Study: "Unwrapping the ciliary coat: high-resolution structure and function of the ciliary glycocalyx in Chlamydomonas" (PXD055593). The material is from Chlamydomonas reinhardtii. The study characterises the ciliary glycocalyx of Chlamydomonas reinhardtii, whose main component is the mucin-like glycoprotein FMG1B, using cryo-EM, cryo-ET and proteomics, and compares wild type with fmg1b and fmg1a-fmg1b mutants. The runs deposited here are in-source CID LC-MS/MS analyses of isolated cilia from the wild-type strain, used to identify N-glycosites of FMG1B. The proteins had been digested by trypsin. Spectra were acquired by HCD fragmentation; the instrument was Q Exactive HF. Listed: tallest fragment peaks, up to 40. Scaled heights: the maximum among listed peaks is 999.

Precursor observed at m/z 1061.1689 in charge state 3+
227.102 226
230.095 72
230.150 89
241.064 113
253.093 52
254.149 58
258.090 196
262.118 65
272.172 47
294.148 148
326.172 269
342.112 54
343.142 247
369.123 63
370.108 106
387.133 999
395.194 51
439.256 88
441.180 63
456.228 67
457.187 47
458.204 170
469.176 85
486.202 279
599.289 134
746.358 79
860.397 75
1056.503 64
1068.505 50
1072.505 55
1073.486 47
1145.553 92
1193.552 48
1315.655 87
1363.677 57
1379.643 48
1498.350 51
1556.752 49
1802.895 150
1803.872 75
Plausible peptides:
- C[Carbamidomethyl]PEVLFNPNM[Oxidation]IGMEAVGIHDTTFNSIMK	tentative, 40%
- C[Carbamidomethyl]PEVLFNPNMIGM[Oxidation]EAVGIHDTTFNSIMK	doubtful, 35%
- C[Carbamidomethyl]PEVLFNPNMIGMEAVGIHDTTFNSIM[Oxidation]K	doubtful, 15%
Protein match: Actin (P53498)
Position in protein: 259-286
Species: Chlamydomonas reinhardtii
Peak labels, taking the likeliest candidate:
227.102 226 internal PE
230.095 72 a2
230.150 89 unassigned
241.064 113 unassigned
253.093 52 internal HD
254.149 58 unassigned
258.090 196 b2
262.118 65 internal FN
272.172 47 unassigned
294.148 148 unassigned
326.172 269 internal PEV
342.112 54 unassigned
343.142 247 unassigned
369.123 63 b3-H2O
370.108 106 unassigned
387.133 999 b3
395.194 51 unassigned
439.256 88 internal PEVL
441.180 63 unassigned
456.228 67 unassigned
457.187 47 unassigned
458.204 170 a4
469.176 85 unassigned
486.202 279 b4
599.289 134 b5
746.358 79 b6
860.397 75 b7
1056.503 64 y9
1068.505 50 unassigned
1072.505 55 unassigned
1073.486 47 unassigned
1145.553 92 unassigned
1193.552 48 y10
1315.655 87 unassigned
1363.677 57 y12
1379.643 48 unassigned
1498.350 51 unassigned
1556.752 49 unassigned
1802.895 150 unassigned
1803.872 75 unassigned